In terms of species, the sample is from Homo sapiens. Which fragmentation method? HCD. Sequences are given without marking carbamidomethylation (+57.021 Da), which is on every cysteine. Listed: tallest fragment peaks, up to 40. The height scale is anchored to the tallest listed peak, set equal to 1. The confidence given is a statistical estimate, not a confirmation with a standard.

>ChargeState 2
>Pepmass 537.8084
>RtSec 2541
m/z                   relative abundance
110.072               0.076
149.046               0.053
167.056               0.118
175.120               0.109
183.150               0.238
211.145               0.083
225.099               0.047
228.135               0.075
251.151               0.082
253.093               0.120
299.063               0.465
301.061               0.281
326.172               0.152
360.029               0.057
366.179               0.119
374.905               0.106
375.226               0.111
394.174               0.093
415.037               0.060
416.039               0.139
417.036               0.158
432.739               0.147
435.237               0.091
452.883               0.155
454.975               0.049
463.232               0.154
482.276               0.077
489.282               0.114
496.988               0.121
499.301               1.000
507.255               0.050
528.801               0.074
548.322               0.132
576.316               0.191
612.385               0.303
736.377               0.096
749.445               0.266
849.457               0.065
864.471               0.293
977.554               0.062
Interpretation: PLDHLPLNR
Estimated probability: 0.99
Modified residues: none; Formula: C48H79N15O13; Monoisotopic mass: 1073.5982 Da; Mass error: +3.8 ppm; Explained intensity: 67%; Backbone bonds with an ion: 6 of 8; From protein: Aryl hydrocarbon receptor nuclear translocator 2 (ARNT2, Q9HBZ2); Residues: 247-255; Observed mass: 1073.602 Da; Order taken from the database: P6-N8
Peaks accounted for: y1 (175.12), y4 (499.30), y5 (612.39), y6 (749.45), y6^2+ (375.23), y7 (864.47), y7^2+ (432.74), y8 (977.55), y8^2+ (489.28), b2 (211.15), b3 (326.17), b4 (463.23), b5 (576.32), y4-NH3 (482.28), a2 (183.15), a4 (435.24), a5 (548.32), prec-H2O^2+ (528.80), int DH-CO (225.10), int LN (228.14), int HL (251.15), int DH (253.09), int LDH (366.18), immonium H (110.07)